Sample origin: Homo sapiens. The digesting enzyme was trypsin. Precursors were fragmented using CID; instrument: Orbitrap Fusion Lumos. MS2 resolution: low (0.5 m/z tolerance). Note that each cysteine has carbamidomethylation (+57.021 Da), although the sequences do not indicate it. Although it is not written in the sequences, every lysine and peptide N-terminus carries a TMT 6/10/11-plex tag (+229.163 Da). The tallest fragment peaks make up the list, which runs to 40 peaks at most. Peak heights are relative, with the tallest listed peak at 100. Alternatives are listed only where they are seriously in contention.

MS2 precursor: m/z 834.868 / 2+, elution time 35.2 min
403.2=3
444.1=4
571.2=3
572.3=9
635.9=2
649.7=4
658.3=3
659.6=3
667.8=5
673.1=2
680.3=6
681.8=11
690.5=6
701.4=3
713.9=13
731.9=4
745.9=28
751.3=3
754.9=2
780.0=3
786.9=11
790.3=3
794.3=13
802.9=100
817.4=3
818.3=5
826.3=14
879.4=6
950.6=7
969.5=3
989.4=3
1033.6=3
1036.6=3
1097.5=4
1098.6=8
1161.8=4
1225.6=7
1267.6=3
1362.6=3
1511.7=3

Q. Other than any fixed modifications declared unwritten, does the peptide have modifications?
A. Yes. Modification entry: oxidation on M8.

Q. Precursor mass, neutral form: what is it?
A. Neutral mass: 1667.721 Da; formula: (m/z − 1.00728) × 2.

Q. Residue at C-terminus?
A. Cysteine, written C.

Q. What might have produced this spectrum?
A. YSAEAQAM(+15.99)QHQC
Confidence: confident

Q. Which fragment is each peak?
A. 745.9 is b(11) 2+ | 681.8 is b(10) 2+ | 572.3 is y(4) | 1225.6 is b(9) | 879.4 is b(6) | 680.3 is b(4) | 1097.5 is b(8) | 444.1 is y(3) | 1362.6 is b(10) | 701.4 is y(5)-H2O | 751.3 is b(5) | 790.3 is y(6) | 989.4 is y(8)

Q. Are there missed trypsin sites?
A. The peptide contains none.